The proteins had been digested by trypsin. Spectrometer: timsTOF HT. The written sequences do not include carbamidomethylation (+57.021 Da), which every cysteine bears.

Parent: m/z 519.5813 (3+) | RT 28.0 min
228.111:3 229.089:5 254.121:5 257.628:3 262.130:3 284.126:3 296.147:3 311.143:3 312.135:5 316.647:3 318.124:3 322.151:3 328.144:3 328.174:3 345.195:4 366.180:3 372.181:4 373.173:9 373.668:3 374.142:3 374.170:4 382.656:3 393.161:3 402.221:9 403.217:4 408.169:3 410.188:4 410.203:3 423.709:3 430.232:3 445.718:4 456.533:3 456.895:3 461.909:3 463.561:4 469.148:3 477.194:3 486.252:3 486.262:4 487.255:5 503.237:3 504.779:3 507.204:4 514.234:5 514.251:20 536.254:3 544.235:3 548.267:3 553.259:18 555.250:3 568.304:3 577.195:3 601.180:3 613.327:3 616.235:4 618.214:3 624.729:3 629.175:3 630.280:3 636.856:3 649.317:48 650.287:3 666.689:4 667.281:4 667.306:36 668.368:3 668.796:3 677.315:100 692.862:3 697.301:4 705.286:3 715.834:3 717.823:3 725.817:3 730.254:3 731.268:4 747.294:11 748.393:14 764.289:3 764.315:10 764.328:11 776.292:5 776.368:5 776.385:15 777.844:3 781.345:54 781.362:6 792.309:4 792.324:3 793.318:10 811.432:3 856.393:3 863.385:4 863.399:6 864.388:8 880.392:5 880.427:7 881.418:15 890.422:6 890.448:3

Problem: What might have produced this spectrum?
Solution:
1. NRGWYVNNYQDK: secure

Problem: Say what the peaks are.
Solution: {"254.121": "b2-NH3+", "257.628": "b4++", "311.143": "b3-NH3+", "328.174": "b3+", "372.181": "y3-H2O+", "373.173": "y3-NH3+", "445.718": "b7++", "514.251": "b4+", "553.259": "y4+", "649.317": "a5+", "650.287": "y5-NH3+", "667.306": "y5+", "677.315": "b5+", "697.301": "b11-NH3++", "748.393": "a6+", "764.315": "y6-NH3+", "776.385": "b6+", "781.345": "y6+", "863.385": "y7-NH3+", "880.427": "y7+", "890.422": "b7+"}